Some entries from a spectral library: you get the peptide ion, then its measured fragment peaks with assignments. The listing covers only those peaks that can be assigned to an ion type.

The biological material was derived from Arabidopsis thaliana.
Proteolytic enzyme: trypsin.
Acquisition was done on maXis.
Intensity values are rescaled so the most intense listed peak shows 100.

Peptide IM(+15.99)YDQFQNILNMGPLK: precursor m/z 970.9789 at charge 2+
659.354[100] "y6"
999.559[64] "y9"
1127.625[59] "y10"
772.440[59] "y7"
1680.842[54] "y14"
840.925[48] "y14++"
414.271[47] "y4"
667.281[36] "b5"
1527.710[35] "b12"
357.248[33] "y3"
962.472[32] "parent-NH3++"
1402.752[27] "y12"
545.312[21] "y5"
885.515[21] "y8"
Match confidence: confident, 99%